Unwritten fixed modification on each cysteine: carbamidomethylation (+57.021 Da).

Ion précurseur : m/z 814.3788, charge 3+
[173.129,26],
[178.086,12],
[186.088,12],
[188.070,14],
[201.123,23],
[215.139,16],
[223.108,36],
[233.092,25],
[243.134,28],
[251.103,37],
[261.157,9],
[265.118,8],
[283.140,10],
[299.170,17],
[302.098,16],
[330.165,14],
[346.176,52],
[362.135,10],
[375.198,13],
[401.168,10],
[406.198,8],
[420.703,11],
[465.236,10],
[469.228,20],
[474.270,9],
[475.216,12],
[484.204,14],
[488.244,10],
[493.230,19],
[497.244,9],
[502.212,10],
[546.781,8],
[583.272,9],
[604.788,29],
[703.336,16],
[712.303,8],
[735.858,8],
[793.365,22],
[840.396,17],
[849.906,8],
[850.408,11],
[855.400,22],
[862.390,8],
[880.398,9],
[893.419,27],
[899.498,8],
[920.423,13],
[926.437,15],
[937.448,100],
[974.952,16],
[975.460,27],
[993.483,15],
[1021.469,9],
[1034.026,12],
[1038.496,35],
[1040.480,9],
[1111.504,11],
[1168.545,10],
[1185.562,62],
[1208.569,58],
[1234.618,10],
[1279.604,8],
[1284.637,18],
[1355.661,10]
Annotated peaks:
- 261.157: y2
- 375.198: y3
- 474.270: y4
- 703.336: y6
- 840.396: y7
- 420.703: y7 2+
- 937.448: y8
- 469.228: y8 2+
- 1038.496: y9
- 1185.562: y10
- 1284.637: y11
- 1355.661: y12
- 735.858: y13 2+
- 793.365: y14 2+
- 849.906: y15 2+
- 893.419: y16 2+
- 974.952: y17 2+
- 251.103: b2
- 493.230: b4
- 920.423: y8-NH3
- 1021.469: y9-NH3
- 1168.545: y10-NH3
- 233.092: b2-H2O
- 346.176: b3-H2O
- 475.216: b4-H2O
- 223.108: a2
- 465.236: a4
- 173.129: int SL-CO
- 201.123: int SL
- 215.139: int LE-CO
- 243.134: int LE
- 302.098: int DDA
- 330.165: int SLE
- 401.168: int DDAV
- 406.198: int LEY
- 850.408: y15 2+ 13C
- 975.460: y17 2+ 13C
Suggested sequence: YSLEYSLDDAVFTPHNDVNNK
Reliability: likely, 75%
Measured neutral mass: 2440.115 Da

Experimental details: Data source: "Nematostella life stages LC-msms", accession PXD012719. Sample: Nematostella vectensis. Peptides were produced with trypsin as the protease. Peptides were fragmented with HCD and the spectra were recorded on Q Exactive.